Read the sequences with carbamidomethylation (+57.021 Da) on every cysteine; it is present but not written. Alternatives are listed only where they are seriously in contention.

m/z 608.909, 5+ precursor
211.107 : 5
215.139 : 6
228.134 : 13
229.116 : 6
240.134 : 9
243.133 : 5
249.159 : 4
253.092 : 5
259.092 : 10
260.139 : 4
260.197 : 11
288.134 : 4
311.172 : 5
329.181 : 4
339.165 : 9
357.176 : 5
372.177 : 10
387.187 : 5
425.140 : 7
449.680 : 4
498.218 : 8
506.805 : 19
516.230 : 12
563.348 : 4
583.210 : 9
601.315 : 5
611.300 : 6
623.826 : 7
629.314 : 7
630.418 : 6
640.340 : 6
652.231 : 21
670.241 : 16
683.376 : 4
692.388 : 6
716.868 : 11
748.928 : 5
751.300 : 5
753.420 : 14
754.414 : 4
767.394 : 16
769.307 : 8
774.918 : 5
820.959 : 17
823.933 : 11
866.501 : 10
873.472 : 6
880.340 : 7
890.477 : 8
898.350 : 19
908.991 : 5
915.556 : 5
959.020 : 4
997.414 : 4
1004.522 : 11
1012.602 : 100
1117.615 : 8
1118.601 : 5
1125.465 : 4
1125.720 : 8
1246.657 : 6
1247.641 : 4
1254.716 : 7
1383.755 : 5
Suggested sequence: HDGDTGSVEVQVAVLTWEINHLNEHIK
Assignment confidence: near certain
PTMs: none | Share of listed intensity explained: 41% | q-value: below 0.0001 | Neutral mass: 3039.509 Da | Order not fixed by the main ion series: H1-D2, G3-D4, T5-G6, N23-H25, I26-K27
Annotation:
- y2, 260.197
- y5, 640.340
- y6, 753.420
- y7, 890.477
- y8, 1004.522
- y9, 1117.615
- y10, 1246.657
- y10^2, 623.826
- y11^2, 716.868
- y12^2, 767.394
- y13^2, 823.933
- y14^2, 873.472
- y15^2, 908.991
- b2, 253.092
- b4, 425.140
- b6, 583.210
- b7, 670.241
- b8, 769.307
- b9, 898.350
- b9^2, 449.680
- b10, 997.414
- b11, 1125.465
- b7-18, 652.231
- b8-18, 751.300
- b9-18, 880.340
- int(EVQ-18), 339.165
- int(EVQ), 357.176

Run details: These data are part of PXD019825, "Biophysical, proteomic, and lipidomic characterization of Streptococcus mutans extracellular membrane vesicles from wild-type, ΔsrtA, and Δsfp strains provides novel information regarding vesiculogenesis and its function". In terms of species, the sample is from Streptococcus mutans serotype C. Conditions of this sample: material: cytoplasmic membrane; medium: Terleckyj defined medium; genotype: srtA deletion. Peptides were produced with trypsin as the protease. Measurements were performed with Q Exactive HF as the instrument.